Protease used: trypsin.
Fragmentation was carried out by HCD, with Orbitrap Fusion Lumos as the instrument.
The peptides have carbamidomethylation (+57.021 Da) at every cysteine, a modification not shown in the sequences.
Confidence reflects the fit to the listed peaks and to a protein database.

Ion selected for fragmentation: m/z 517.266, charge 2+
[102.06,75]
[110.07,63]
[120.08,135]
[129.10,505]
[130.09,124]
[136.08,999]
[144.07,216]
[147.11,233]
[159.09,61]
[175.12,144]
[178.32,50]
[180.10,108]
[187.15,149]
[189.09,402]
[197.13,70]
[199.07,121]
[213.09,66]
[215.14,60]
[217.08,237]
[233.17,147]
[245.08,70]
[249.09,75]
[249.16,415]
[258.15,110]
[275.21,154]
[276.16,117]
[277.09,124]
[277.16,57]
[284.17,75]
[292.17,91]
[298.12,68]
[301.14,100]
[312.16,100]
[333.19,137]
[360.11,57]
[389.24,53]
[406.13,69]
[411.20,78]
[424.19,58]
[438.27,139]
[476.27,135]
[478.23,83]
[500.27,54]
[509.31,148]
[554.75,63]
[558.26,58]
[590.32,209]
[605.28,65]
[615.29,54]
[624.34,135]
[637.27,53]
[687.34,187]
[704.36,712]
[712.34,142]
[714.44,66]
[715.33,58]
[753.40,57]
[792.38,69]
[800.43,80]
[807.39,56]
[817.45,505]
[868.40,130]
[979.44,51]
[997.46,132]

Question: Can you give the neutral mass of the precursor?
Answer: It comes to 1032.517 Da, via (m/z − 1.00728) × 2.

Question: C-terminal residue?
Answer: Lysine (K)

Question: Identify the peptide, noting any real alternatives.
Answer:
1. DTLNNSIEK	0.99

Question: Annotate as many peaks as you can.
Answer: immonium E 102.06 | y1-H2O 129.10 | y1-NH3 130.09 | y1 147.11 | a2 189.09 | b2-H2O 199.07 | b2 217.08 | y2-H2O 258.15 | y2 276.16 | b3-H2O 312.16 | y3 389.24 | y4 476.27 | b5 558.26 | y5 590.32 | y6-NH3 687.34 | y6 704.36 | y7-NH3 800.43 | y7 817.45